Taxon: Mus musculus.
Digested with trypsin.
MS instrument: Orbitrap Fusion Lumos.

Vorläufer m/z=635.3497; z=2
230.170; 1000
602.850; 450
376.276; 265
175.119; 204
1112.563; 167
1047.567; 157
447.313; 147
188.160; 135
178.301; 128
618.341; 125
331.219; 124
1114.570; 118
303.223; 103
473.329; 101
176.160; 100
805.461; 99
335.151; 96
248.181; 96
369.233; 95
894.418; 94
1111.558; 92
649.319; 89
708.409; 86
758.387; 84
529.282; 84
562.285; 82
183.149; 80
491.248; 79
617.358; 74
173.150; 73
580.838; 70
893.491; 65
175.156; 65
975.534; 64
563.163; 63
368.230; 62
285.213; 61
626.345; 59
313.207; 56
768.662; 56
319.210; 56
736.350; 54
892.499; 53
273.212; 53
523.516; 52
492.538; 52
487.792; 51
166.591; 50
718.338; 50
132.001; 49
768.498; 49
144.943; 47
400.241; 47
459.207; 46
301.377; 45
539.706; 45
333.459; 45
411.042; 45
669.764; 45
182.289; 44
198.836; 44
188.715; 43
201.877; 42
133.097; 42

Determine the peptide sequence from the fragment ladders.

The precursor ion (m/z 635.3497, charge 2+) has a neutral mass of 1268.685 Da.

y ions, from the C-terminus, starting at water plus a proton (19.018):
y1 376.276: +357.258 = K(+229.16)
y2 447.313: +71.037 = A
y? 708.409: +261.096 = a gap that fits C(+57.02) + T, or F + N, or M(+15.99) + N (order open)
Gap from the last y ion to MH+: 561.28 = unidentified residues

b-ion ladder, read starting at the N-terminus, from a single proton (1.007):
b1 331.219: +330.212 = T with the terminal +229.16
b2 491.248: +160.029 = C(+57.02)
b3 562.285: +71.037 = A
b4 649.319: +87.034 = S
b5 736.350: +87.031 = S
b7 894.418: +158.068 = a gap that fits A + S, or G + T (order open)
Last b ion to MH+ minus water: 357.26 = K(+229.16)

Given the precursor mass, the b ion at 736.350 and the y ion at 447.313 break bonds that are 87.04 apart: S

The peptide assignment is [TMT6plex]-TC[Carbamidomethyl]ASSSAK[TMT6plex], for which the calculated mass is 1268.680 Da.

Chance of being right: 0.99
Assignments:
y1 376.276
y2 447.313
y5 708.409
b1 331.219
b2 491.248
b3 562.285
b4 649.319
b5 736.350
b7 894.418
b5-H2O 718.338
a1 303.223
precursor-H2O^2 626.345
tag ion 230.170